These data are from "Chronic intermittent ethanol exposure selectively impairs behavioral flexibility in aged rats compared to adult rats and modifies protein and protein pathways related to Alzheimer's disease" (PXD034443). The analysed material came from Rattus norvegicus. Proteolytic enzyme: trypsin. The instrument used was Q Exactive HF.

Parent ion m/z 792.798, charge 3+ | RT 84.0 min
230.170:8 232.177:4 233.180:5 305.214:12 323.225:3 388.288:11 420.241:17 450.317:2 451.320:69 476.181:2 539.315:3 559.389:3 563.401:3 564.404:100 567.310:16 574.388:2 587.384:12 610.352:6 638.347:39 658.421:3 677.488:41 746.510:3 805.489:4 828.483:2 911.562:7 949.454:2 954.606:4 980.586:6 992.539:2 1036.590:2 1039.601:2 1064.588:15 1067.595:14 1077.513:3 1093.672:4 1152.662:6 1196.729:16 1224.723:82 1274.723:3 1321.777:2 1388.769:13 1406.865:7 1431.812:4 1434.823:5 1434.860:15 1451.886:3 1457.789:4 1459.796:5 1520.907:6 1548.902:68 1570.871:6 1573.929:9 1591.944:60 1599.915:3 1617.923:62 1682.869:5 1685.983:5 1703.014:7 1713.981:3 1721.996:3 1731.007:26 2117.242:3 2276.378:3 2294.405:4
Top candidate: (+304.21)-DFAPGK(+304.21)PLNC(+47.98)IIK(+304.21), fairly high
Theoretical neutral mass: 2375.3704 Da
Matched intensity: 62%
Backbone bonds with an ion: 10 of 12
Assignments:
m/z 305.214: cleaved tag
m/z 420.241: b1
m/z 451.320: y1
m/z 476.181: int(PLNC(+47.98))
m/z 539.315: a2
m/z 564.404: y2
m/z 567.310: b2
m/z 587.384: int(PGK(+304.21))
m/z 610.352: a3
m/z 638.347: b3
m/z 658.421: int(APGK(+304.21))
m/z 677.488: y3
m/z 828.483: y4
m/z 911.562: int(PGK(+304.21)PLN)
m/z 1152.662: y7
m/z 1196.729: a6
m/z 1224.723: b6
m/z 1321.777: b7
m/z 1406.865: a8
m/z 1434.860: b8
m/z 1520.907: a9
m/z 1548.902: b9
m/z 1682.869: b10-NH3